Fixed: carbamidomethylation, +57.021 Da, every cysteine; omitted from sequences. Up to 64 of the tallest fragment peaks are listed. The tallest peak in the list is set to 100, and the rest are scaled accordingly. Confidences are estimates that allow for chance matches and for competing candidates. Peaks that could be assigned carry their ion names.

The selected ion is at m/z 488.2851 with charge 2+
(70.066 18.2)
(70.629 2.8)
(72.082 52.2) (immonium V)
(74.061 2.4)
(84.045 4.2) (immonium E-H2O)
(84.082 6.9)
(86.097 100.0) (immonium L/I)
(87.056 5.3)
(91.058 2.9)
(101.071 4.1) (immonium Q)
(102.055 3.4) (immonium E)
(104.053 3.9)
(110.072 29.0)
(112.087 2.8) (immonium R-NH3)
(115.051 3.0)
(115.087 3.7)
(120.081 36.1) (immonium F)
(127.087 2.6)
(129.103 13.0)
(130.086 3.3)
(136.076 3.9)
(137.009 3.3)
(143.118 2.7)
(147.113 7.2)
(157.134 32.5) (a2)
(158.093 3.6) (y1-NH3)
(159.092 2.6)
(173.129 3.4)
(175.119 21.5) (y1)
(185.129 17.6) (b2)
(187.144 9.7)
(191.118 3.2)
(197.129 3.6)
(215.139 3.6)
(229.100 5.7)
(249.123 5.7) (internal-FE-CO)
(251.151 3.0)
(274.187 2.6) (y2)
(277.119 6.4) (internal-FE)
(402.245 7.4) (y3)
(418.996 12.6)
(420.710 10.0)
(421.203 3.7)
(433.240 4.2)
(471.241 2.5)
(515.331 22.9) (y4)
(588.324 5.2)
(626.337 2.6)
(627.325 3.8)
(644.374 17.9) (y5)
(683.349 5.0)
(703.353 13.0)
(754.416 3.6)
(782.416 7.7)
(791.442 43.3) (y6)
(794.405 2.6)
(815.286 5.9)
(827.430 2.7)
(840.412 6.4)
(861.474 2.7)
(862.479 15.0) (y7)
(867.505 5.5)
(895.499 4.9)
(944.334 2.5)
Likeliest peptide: LAFELQVR
Match confidence: 99%
Modifications: none
Precursor mass error: +0.7 ppm
Backbone bonds with an ion: 7 of 7
Residues the ladder does not order: none

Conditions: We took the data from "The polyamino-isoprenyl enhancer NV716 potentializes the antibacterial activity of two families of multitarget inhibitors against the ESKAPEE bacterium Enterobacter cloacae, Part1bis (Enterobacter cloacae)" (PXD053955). Source species: Enterobacter cloacae. Sample details: strain: ATCC 23355; material: cell lysate; extract: streptavidin enrichment of click-labelled proteins. Digestion was done with trypsin. Mass spectrometer: Q Exactive Plus. The peak lists were processed by MaxQuant, which moves fragments of known charge to their 1+ m/z.